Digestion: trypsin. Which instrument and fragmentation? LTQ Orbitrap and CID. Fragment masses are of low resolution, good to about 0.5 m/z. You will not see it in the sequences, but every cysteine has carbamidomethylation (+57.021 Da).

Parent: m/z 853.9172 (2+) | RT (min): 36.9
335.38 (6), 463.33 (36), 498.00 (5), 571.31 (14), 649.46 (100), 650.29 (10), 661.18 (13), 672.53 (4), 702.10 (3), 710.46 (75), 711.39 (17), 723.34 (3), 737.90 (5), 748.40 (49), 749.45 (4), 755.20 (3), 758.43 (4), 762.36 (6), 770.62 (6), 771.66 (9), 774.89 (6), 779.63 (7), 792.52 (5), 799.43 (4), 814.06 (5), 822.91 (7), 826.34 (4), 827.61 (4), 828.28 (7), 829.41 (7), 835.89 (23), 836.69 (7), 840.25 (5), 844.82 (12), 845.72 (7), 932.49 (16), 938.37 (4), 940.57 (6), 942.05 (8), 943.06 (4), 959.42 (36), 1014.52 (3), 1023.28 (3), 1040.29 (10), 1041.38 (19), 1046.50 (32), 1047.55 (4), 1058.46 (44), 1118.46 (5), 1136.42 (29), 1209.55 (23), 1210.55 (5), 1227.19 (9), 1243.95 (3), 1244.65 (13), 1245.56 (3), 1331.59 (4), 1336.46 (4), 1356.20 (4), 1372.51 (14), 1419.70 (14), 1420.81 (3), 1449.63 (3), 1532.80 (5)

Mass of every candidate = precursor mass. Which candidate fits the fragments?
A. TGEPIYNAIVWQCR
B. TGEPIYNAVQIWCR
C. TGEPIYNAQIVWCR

The answer is A. b and y ion matches: 17 for A, 12 for B and 11 for C.

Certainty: high
Peak labels: 463.33 = y3, 649.46 = y4, 650.29 = y4 M+1, 661.18 = b6, 710.46 = y11++, 748.40 = y5, 749.45 = y5 M+1, 758.43 = b7-NH3, 774.89 = y12++, 828.28 = b8-H2O, 829.41 = b8-NH3, 844.82 = prec-H2O++, 932.49 = y7, 959.42 = b9, 1041.38 = b10-NH3, 1046.50 = y8, 1047.55 = y8 M+1, 1058.46 = b10, 1209.55 = y9, 1210.55 = y9 M+1, 1244.65 = b11, 1245.56 = b11 M+1, 1372.51 = b12, 1419.70 = y11, 1420.81 = y11 M+1, 1532.80 = b13